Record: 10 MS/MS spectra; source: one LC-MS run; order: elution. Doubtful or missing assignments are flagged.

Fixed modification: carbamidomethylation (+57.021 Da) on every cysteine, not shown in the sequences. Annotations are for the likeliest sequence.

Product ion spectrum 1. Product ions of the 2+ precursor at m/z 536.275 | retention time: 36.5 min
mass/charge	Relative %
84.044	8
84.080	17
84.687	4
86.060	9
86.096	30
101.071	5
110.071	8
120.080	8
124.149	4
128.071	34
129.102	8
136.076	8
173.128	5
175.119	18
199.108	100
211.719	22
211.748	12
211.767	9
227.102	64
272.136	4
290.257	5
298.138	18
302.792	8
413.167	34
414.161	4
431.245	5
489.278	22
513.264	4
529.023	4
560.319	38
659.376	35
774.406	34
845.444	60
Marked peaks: y1 = 175.119, y4 = 489.278, y5 = 560.319, y6 = 659.376, y7 = 774.406, y8 = 845.444, b2 = 227.102, b3 = 298.138, b4 = 413.167, y2-NH3 = 272.136, a2 = 199.108, imm(E-H2O) = 84.044, imm(L/I) = 86.096
Top hit: (+26)-AEADVASLNR
P(correct): 85%
Could also be: -

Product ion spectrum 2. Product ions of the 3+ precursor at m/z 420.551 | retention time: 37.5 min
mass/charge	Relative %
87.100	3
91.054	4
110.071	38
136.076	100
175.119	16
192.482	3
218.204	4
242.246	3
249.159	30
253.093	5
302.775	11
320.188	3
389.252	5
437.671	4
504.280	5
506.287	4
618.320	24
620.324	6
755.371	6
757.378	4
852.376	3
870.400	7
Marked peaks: y1 = 175.119, y3 = 389.252, y4 = 504.280, y5 = 618.320, y6 = 755.371, y7 = 870.400, a2 = 249.159, int DH = 253.093, imm(H) = 110.071, imm(Y) = 136.076
Top hit: LYLDHNN(deam)LTR
P(correct): 95%
Could also be: -

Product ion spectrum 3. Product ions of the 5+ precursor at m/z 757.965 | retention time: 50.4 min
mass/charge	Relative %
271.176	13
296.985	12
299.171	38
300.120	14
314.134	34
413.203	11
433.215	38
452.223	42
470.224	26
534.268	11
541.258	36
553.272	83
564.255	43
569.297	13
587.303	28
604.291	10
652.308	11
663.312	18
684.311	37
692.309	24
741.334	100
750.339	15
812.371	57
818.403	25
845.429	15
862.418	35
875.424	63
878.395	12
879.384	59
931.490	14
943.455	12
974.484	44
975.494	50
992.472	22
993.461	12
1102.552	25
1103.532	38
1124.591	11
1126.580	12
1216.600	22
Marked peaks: none made
Top hit: not identified

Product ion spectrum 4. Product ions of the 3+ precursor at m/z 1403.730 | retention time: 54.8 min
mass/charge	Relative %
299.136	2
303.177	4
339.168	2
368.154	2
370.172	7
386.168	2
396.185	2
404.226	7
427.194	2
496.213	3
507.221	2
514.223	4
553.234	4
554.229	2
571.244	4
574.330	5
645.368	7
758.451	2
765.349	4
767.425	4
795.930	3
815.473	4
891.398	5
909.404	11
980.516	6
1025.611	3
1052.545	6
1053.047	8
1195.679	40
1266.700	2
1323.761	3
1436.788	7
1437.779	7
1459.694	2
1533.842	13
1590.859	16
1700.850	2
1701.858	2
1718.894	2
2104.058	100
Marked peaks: y6 = 767.425, y14 = 1701.858, y30++ = 1718.894, b20 = 2104.058, b20++ = 1052.545, b4-H2O = 370.172, b14-NH3 = 1459.694, b20++ M+1 = 1053.047
Top hit: DGKSRGIGTVTFEQSIEAVQAISMFNGQLLFDRPMHVK at M+2
P(correct): 45%
Could also be: DGKSRGIGTVTFEQSIEAVQAISMFN(deam)GQLLFDRPMHVK at M+1 - 10%
The 1 Da shift has two readings: isotope or deamidation.

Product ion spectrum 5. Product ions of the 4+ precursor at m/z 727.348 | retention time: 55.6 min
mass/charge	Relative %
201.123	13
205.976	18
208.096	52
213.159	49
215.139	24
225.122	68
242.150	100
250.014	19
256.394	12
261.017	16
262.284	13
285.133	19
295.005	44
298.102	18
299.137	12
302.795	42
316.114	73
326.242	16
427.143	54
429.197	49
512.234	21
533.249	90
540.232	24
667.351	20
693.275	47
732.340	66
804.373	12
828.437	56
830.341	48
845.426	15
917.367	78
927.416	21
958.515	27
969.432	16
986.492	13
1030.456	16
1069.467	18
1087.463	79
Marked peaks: y4 = 533.249, y5 = 693.275, y6 = 830.341, y7 = 917.367, y8 = 1030.456, y9 = 1087.463, b2 = 242.150, y9-H2O = 1069.467, b2-NH3 = 225.122, b5-NH3 = 540.232, b18-NH3++ = 986.492, int IS = 201.123, int IV = 213.159, int LT = 215.139, int FH = 285.133, int GEE-H2O = 298.102, int GEE = 316.114, int GEEI = 429.197
Top hit: IQGEEIVFHDLN(deam)LTAHGISHCPTCR at M+1
P(correct): 75%
Could also be: IQGEEIVFHDLNLTAHGISHCPTCR at M+2 - 10%
The 1 Da shift has two readings: isotope or deamidation.

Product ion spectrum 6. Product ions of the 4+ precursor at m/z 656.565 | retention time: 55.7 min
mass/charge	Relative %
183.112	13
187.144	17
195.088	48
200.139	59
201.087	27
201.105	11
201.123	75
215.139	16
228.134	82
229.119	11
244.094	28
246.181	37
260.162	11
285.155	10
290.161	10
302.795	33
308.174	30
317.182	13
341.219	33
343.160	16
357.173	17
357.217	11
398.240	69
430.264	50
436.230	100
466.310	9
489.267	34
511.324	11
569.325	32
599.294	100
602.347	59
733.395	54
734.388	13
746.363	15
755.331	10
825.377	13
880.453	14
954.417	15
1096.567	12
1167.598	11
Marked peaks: y2 = 246.181, y4 = 489.267, y5 = 602.347, y6 = 733.395, y7 = 880.453, y10 = 1167.598, b2 = 195.088, b3 = 308.174, b4 = 436.230, b5 = 599.294, b6 = 746.363, y3-H2O = 357.217, b3-H2O = 290.161, int SL-H2O = 183.112, int LN-CO = 200.139, int SL = 201.123, int LN = 228.134, int EV = 229.119, int NE = 244.094, int NEV = 343.160
Top hit: HGIQYFNNN(deam)TQHSSLFMLNEVK at M+1
P(correct): 30%
Could also be: HGIQYFNN(deam)NTQHSSLFMLNEVK at M+1 - 30%; HGIQYFN(deam)NNTQHSSLFMLNEVK at M+1 - 20%; HGIQYFNNNTQ(deam)HSSLFMLNEVK at M+1 - 10%

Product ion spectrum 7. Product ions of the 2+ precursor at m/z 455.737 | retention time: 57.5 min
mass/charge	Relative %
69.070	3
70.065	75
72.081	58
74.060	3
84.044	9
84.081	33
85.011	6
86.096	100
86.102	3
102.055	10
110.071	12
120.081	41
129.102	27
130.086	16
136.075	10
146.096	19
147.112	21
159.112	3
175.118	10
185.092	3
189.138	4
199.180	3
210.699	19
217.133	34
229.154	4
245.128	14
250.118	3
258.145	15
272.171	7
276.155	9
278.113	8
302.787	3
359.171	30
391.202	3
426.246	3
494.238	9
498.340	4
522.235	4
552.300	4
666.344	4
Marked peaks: y1 = 147.112, y2 = 276.155, y4 = 552.300, y5 = 666.344, b2 = 245.128, b3 = 359.171, b4 = 522.235, y1-H2O = 129.102, y1-NH3 = 130.086, y2-H2O = 258.145, a1 = 146.096, a2 = 217.133, a4 = 494.238, int NY-CO = 250.118, int NY = 278.113, imm(E-H2O) = 84.044, imm(K-NH3) = 84.081, imm(L/I) = 86.096, imm(E) = 102.055, imm(F) = 120.081, imm(Y) = 136.075
Top hit: (+26)-FANYIEK
P(correct): 90%
Could also be: -

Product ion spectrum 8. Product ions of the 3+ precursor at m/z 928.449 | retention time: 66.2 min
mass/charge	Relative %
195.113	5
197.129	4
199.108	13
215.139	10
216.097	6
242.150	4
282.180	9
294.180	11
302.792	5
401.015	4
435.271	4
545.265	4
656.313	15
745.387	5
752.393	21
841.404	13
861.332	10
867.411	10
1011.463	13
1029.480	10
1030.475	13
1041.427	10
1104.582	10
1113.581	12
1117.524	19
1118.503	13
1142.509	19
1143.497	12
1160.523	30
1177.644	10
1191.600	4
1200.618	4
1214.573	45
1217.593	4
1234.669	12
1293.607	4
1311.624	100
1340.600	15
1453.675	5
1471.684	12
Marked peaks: y3 = 435.271, y6 = 752.393, y7 = 867.411, y8 = 1030.475, y9 = 1117.524, y10 = 1214.573, y11 = 1311.624, y11++ = 656.313, b7 = 841.404, b9 = 1029.480, b10 = 1160.523, b13 = 1471.684, y11-H2O = 1293.607, b3-H2O = 282.180, b9-H2O = 1011.463, b10-H2O = 1142.509, b12-H2O = 1340.600, b13-H2O = 1453.675, int PP = 195.113, int TL-H2O = 197.129, int PT = 199.108, int TL = 215.139
Top hit: VSLPCHFSTMPTLPPSYN(deam)TSEFLR at M+1
P(correct): 90%
Could also be: -

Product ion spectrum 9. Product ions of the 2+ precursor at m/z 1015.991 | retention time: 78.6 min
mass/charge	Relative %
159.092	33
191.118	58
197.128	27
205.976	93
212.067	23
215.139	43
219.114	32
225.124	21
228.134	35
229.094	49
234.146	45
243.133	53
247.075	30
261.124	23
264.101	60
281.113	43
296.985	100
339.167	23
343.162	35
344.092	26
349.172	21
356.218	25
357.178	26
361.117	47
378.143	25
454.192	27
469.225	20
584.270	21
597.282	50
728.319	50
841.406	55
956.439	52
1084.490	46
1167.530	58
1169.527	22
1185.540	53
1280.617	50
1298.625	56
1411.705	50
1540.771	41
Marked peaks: y2 = 264.101, y3 = 378.143, b4 = 469.225, b5 = 597.282, b6 = 728.319, b7 = 841.406, b8 = 956.439, b9 = 1084.490, b10 = 1185.540, b11 = 1298.625, b12 = 1411.705, b13 = 1540.771, y2-NH3 = 247.075, y3-NH3 = 361.117, b10-H2O = 1167.530, b10-H2O++ = 584.270, b11-H2O = 1280.617, int TL-H2O = 197.128, int TL = 215.139, int LE-H2O = 225.124, int LN = 228.134, int NN = 229.094, int LE = 243.133, int LLE = 356.218, int LDQ = 357.178
Top hit: LSMHQMLDQTLLELNNM
P(correct): 99%
Could also be: -

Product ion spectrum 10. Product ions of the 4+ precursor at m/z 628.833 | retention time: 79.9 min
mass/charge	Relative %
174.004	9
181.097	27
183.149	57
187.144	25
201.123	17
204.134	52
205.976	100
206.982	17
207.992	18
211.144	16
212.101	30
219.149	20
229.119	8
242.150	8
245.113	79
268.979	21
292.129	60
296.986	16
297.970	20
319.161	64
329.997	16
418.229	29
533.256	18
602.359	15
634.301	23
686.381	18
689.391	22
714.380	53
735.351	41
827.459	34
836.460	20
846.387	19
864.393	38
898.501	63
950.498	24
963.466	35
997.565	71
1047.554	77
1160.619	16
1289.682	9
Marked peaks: y2 = 204.134, y3 = 319.161, y4 = 418.229, y5 = 533.256, y6 = 634.301, y7 = 735.351, y8 = 864.393, y9 = 963.466, b6 = 714.380, b7 = 827.459, b8 = 898.501, b9 = 997.565, b10 = 1160.619, b18++ = 1047.554, y8-H2O = 846.387, a2 = 187.144, a6 = 686.381, int LD-CO = 201.123, int LD = 229.119, int QL = 242.150, int YQ = 292.129
Top hit: TLDREVIAVYQLFVETTDVN(deam)GK at M+1
P(correct): 90%
Could also be: -

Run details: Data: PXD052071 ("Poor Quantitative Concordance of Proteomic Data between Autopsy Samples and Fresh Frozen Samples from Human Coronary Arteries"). In terms of species, the sample is from Homo sapiens. Recorded for this sample: material: left anterior descending coronary artery, proximal segment. Protein digestion was performed with trypsin. Fragmentation by HCD; spectra measured on Q Exactive HF.